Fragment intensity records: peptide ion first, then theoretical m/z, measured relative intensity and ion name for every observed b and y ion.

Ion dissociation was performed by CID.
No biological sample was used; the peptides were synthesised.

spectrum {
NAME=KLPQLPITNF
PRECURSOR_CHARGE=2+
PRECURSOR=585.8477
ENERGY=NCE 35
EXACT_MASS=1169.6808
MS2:
1. 166.086 6.94 y1
2. 242.186 31.27 b2
3. 280.129 23.84 y2
4. 339.221 8.22 b6++
5. 339.239 8.22 b3
6. 381.177 40.82 y3
7. 395.763 2.17 b7++
8. 446.287 4.86 b8++
9. 467.298 31.59 b4
10. 494.261 50.93 y4
11. 503.308 90.67 b9++
12. 580.382 36.52 b5
13. 591.314 27.25 y5
14. 677.434 3.70 b6
15. 704.398 25.20 y6
16. 790.519 52.69 b7
17. 832.456 1.62 y7
18. 891.566 66.02 b8
19. 929.509 100.00 y8
20. 1005.609 44.70 b9
21. 1042.593 2.64 y9
}

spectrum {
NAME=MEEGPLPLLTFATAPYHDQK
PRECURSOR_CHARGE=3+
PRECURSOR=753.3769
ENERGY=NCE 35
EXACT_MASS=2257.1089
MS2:
1. 261.090 8.12 b2
2. 275.171 1.12 y2
3. 390.133 4.21 b3
4. 390.198 4.21 y3
5. 394.190 0.62 y6++
6. 447.154 3.55 b4
7. 480.233 1.25 y8++
8. 527.257 0.99 y4
9. 544.207 0.48 b5
10. 639.809 3.36 y11++
11. 657.291 2.76 b6
12. 690.321 0.93 y5
13. 696.351 2.51 y12++
14. 787.373 7.67 y6
15. 801.420 26.07 y14++
16. 857.962 1.19 y15++
17. 858.410 3.41 y7
18. 867.428 0.50 b8
19. 906.488 42.26 y16++
20. 934.966 51.90 b17++
21. 934.999 51.90 y17++
22. 959.458 2.68 y8
23. 980.512 1.59 b9
24. 992.480 3.81 b18++
25. 999.520 100.00 y18++
26. 1030.495 1.33 y9
27. 1056.509 0.72 b19++
28. 1064.042 15.39 y19++
29. 1081.560 0.58 b10
30. 1177.564 1.07 y10
31. 1228.628 0.24 b11
32. 1278.611 1.37 y11
33. 1299.665 0.13 b12
34. 1391.695 0.35 y12
35. 1471.750 0.06 b14
36. 1504.779 0.11 y13
37. 1601.832 0.11 y14
}

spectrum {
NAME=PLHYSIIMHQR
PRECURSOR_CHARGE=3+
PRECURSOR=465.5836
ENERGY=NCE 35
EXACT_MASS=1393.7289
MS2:
1. 152.092 0.04 y2++
2. 175.119 3.04 y1
3. 211.144 5.75 b2
4. 220.622 3.84 y3++
5. 256.137 0.35 b4++
6. 286.142 6.60 y4++
7. 299.653 1.74 b5++
8. 303.178 7.01 y2
9. 342.684 6.71 y5++
10. 348.203 5.70 b3
11. 356.195 3.18 b6++
12. 412.737 6.22 b7++
13. 440.236 20.10 y3
14. 442.742 4.94 y7++
15. 478.257 1.66 b8++
16. 511.266 2.73 b4
17. 524.274 29.54 y8++
18. 546.787 3.92 b9++
19. 571.277 22.44 y4
20. 592.803 100.00 y9++
21. 598.298 3.63 b5
22. 610.816 1.62 b10++
23. 649.345 14.45 y10++
24. 684.361 7.51 y5
25. 711.382 13.32 b6
26. 797.445 1.78 y6
27. 824.466 6.73 b7
28. 884.477 4.64 y7
29. 955.507 2.05 b8
30. 1047.540 1.50 y8
}

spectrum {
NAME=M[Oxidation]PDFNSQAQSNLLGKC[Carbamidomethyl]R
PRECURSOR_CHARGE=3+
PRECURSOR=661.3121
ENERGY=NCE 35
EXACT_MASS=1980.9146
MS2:
1. 232.126 1.07 y3++
2. 245.095 5.01 b2
3. 260.637 2.61 y4++
4. 317.179 2.67 y5++
5. 335.150 7.70 y2
6. 360.122 4.67 b3
7. 373.721 4.39 y6++
8. 430.742 4.53 y7++
9. 463.245 3.03 y3
10. 474.258 25.95 y8++
11. 507.191 8.69 b4
12. 520.266 24.71 y4
13. 538.287 18.01 y9++
14. 573.806 38.79 y10++
15. 621.234 9.28 b5
16. 633.350 39.31 y5
17. 637.835 6.90 y11++
18. 681.351 50.44 y12++
19. 708.266 3.03 b6
20. 738.373 47.29 y13++
21. 746.434 4.38 y6
22. 811.907 100.00 y14++
23. 824.393 2.28 b15++
24. 836.324 4.46 b7
25. 860.477 13.11 y7
26. 869.420 76.76 y15++
27. 904.409 6.84 b16++
28. 907.361 3.80 b8
29. 917.947 22.01 y16++
30. 947.509 9.24 y8
31. 1035.420 5.26 b9
32. 1075.568 2.34 y9
33. 1122.452 3.47 b10
34. 1146.605 2.08 y10
35. 1236.495 0.54 b11
36. 1274.663 0.21 y11
37. 1349.579 0.57 b12
38. 1462.663 0.37 b13
}